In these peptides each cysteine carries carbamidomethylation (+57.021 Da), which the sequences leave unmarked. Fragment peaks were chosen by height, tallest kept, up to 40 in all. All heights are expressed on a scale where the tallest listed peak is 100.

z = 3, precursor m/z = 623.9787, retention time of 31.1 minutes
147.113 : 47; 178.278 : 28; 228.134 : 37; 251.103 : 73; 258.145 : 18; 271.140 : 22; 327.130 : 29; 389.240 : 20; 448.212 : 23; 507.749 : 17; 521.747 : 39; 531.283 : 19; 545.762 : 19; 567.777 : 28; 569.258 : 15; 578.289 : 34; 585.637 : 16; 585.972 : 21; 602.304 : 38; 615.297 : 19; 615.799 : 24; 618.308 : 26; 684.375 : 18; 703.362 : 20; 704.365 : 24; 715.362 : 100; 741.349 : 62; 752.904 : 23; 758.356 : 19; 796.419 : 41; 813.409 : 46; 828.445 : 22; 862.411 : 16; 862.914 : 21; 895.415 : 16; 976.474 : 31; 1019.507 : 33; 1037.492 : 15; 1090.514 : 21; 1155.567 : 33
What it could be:
1. DYSHVRHFLPNDLEK (99%)
Elemental formula: C84H124N24O25
Calculated monoisotopic mass: 1868.9169 Da
Mass error: -1.4 ppm
Share of listed intensity explained: 64%
Cleavages seen: 11 of 14
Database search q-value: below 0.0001
Source protein: Centrosomal protein of 192 kDa (CEP192, Q8TEP8)
Residues the ladder does not order: V5-R6, N11-D12, L13-E14
Marked peaks:
y6	715.362
a2	251.103
b12++	741.349
y1	147.113
y13++	796.419
b8++	521.747
b9++	578.289
b9	1155.567
int. PND	327.130
y5	618.308
y12++	752.904
b7++	448.212
y7	828.445
y14+++ iso1	585.972
b14++ iso1	862.914
y3	389.240
y13+++	531.283
b6	758.356
y2-H2O	258.145
y11++	684.375
b7	895.415
b14++	862.411
y14+++	585.637
int. PNDLE	569.258

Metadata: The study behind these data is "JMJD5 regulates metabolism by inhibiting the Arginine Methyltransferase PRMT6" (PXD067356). The study's record names Homo sapiens and Mus musculus. enzyme=trypsin. Acquired on Orbitrap Fusion Lumos with HCD.